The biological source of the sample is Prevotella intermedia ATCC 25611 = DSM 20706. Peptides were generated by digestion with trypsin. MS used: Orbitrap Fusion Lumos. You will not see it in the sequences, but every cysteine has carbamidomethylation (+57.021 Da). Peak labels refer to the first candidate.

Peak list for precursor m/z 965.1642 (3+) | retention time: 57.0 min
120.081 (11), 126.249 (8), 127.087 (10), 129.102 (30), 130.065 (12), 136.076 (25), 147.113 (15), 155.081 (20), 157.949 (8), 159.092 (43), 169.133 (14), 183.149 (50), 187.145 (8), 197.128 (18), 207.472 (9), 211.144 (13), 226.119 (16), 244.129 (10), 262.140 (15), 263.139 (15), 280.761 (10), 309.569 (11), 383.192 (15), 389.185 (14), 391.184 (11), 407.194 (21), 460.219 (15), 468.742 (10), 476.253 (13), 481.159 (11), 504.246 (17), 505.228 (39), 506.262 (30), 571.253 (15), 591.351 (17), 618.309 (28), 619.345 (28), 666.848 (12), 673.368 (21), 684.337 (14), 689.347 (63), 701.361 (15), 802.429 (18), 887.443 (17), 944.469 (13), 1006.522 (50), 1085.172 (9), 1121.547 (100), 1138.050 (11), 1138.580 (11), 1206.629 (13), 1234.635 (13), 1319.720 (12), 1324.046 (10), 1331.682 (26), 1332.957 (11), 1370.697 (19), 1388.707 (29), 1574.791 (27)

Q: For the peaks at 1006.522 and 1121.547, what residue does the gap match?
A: That is a gap of 115.025, so it matches asparagine (N) with deamidation (residue mass 115.027).

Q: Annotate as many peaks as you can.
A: y1 +K = 147.113 | y2 +D = 262.140 | y3 +E = 391.184 | y4 +N = 505.228 | y5 +L = 618.309 | y6 +A = 689.347 | y7 +I = 802.429 | y9 +GF = 1006.522 | y10 +N[+0.9840] = 1121.547 | y11 +I = 1234.635 | y12 +P = 1331.682 | y13 +G = 1388.707 | y14 +W = 1574.791 | b2 +DK = 244.129 | b3 +Y = 407.194 | b4 +V = 506.262 | b5 +I = 619.345 | b11 = 1206.629 | b21++ = 1138.580 | y1-H2O = 129.102 | y13-H2O = 1370.697 | b2-H2O = 226.119 | b3-H2O = 389.185 | a5 = 591.351 | GP-CO internal = 127.087 | GP internal = 155.081 | PV-CO internal = 169.133 | IP-CO internal = 183.149 | PV internal = 197.128 | IP internal = 211.144 | YV internal = 263.139 | GPIN[+0.9840] internal = 383.192 | immonium F = 120.081 | immonium Y = 136.076 | immonium W = 159.092

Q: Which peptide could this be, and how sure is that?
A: DKYVIPVYGNGLWGPIN[+0.9840]GFIALNEDK 99%

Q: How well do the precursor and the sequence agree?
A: The m/z calculates to 965.1639, so the error is +0.3 ppm.

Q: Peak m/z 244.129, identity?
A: You are looking at b2 at m/z 244.129, which corresponds to the first 2 residues (DK), charge 1+.

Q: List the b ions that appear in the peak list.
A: b2, b3, b4, b5, b11 and b21.

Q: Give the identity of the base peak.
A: Assignment for m/z 1121.547: y10, i.e. the last 10 residues (NGFIALNEDK), charge 1+.